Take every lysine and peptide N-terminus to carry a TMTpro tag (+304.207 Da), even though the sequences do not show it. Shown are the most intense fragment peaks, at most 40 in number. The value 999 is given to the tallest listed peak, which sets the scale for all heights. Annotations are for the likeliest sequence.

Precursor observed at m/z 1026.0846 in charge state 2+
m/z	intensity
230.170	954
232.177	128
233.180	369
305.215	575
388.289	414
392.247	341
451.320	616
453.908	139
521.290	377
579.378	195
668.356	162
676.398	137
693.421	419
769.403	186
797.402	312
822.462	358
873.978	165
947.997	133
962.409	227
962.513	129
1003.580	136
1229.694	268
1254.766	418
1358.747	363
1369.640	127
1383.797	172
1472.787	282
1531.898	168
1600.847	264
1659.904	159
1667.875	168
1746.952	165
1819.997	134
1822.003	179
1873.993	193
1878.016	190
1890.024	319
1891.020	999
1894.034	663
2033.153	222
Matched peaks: y1 +K = 451.320, y2 +Q = 579.378, y3 +N = 693.421, y4 +E = 822.462, y5 +K = 1254.766, y6 +E = 1383.797, y8 +EF = 1659.904, b1 +S = 392.247, b2 +E = 521.290, b3 +F = 668.356, b4 +E = 797.402, b5 +K = 1229.694, b6 +E = 1358.747, b7 +N = 1472.787, b8 +Q = 1600.847, y3-NH3 = 676.398, a4 = 769.403, intact tag = 305.215
Candidate: SEFEKENQK
Confidence: near certain, 99%
Error: +1.5 ppm | Backbone bonds with an ion: 8 of 8 | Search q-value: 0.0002 | From protein: Early endosome antigen 1 (Eea1, Q8BL66)

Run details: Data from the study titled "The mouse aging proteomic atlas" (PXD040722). The biological source of the sample is Mus musculus. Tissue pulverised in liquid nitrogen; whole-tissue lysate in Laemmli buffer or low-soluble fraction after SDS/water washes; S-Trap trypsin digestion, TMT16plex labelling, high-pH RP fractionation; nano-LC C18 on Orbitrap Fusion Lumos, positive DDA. The proteins underwent trypsin digestion. Spectra from Orbitrap Fusion Lumos.